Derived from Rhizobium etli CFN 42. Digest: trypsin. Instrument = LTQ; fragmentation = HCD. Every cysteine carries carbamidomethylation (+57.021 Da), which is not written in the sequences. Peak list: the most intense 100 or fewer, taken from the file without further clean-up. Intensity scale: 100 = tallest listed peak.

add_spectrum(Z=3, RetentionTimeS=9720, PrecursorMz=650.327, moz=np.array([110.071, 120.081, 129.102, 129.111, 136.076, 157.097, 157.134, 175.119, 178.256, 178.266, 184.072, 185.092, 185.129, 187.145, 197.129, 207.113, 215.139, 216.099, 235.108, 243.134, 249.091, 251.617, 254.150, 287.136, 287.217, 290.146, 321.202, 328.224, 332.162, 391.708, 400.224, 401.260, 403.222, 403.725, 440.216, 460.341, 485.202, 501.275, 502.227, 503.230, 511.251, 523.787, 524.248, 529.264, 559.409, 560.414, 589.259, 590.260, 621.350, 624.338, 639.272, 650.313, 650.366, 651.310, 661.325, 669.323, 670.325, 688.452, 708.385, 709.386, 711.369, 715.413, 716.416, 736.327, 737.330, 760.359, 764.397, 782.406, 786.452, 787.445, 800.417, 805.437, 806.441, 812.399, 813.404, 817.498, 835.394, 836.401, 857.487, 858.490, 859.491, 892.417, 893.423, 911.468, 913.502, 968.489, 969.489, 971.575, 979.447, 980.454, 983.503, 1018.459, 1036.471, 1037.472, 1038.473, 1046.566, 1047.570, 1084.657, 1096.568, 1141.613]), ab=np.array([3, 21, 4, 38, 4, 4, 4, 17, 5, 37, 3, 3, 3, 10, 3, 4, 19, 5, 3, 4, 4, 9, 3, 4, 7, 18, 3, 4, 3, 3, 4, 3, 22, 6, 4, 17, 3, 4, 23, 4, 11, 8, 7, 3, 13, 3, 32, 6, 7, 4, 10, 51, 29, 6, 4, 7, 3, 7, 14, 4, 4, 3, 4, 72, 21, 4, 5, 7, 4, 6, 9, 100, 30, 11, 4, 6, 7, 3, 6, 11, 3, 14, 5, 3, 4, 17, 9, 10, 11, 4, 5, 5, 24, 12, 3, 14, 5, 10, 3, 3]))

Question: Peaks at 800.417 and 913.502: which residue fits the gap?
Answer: The spacing comes out at 113.085. That corresponds to leucine or isoleucine (L/I), residue mass 113.084.

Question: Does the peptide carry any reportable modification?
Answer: Negative.

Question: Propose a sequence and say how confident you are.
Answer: ELSQALSAIGSGVFSPDDR
Chance of being right: 99%
Alternative assignments: nothing close

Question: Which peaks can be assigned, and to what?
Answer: 120.08 F immonium, 175.12 y1+, 215.14 a2+, 243.13 b2+, 251.62 y4++, 287.14 int SQA, 290.15 y2+, 332.16 int FSP, 440.22 b4-H2O+, 485.20 y4-NH3+, 502.23 y4+, 503.23 y4+ M+1, 511.25 b5-H2O+, 529.26 b5+, 589.26 y5+, 590.26 y5+ M+1, 624.34 b6-H2O+, 711.37 b7-H2O+, 736.33 y6+, 737.33 y6+ M+1, 782.41 b8-H2O+, 800.42 b8+, 835.39 y7+, 836.40 y7+ M+1, 892.42 y8+, 893.42 y8+ M+1, 913.50 b9+, 979.45 y9+, 980.45 y9+ M+1, 1018.46 y10-H2O+, 1036.47 y10+, 1037.47 y10+ M+1, 1038.47 y10+ M+2, 1096.57 b12-H2O+

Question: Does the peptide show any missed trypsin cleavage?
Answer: No missed cleavages.

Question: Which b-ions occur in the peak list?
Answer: b2, b5, b8 and b9.